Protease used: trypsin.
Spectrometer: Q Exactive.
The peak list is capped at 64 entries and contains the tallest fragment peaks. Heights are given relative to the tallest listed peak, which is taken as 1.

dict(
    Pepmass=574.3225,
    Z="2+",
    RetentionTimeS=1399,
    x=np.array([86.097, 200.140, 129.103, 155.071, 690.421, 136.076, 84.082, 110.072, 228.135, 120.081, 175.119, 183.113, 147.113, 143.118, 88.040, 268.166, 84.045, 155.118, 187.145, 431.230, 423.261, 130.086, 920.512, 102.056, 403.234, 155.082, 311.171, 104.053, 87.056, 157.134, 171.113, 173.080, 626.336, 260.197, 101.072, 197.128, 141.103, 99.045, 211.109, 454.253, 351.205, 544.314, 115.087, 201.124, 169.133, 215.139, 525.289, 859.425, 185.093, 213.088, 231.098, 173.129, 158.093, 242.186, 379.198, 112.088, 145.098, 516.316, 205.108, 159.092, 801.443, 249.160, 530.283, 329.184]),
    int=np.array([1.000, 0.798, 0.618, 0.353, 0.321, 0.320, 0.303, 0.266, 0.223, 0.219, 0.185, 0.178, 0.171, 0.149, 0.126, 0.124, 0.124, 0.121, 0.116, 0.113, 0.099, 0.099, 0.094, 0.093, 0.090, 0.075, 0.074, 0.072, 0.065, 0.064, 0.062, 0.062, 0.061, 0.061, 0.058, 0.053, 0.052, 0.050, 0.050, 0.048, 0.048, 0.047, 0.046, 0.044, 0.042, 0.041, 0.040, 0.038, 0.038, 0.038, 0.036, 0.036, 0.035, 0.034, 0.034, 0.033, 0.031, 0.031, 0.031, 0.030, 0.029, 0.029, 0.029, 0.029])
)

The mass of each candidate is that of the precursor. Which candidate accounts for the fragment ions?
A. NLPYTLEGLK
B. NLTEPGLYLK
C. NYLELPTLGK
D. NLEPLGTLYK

Option B. b and y ions that find a matching peak: 4 for A, 7 for B, 1 for C and 4 for D.

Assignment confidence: 99%
Labelled peaks: 84.045 imm. E-H2O; 84.082 imm. K-NH3; 86.097 imm. L/I; 87.056 a1; 102.056 imm. E; 129.103 y1-H2O; 130.086 y1-NH3; 136.076 imm. Y; 143.118 internal GL-CO; 147.113 y1; 155.082 internal PG; 171.113 internal GL; 187.145 internal LT-CO; 197.128 internal LT-H2O; 200.140 a2; 211.109 b2-NH3; 213.088 internal TE-H2O; 215.139 internal LT; 228.135 b2; 231.098 internal TE; 242.186 y2-H2O; 260.197 y2; 268.166 internal PGL; 311.171 b3-H2O; 329.184 b3; 423.261 y3; 431.230 internal PGLY; 544.314 internal PGLYL; 690.421 y6; 920.512 y8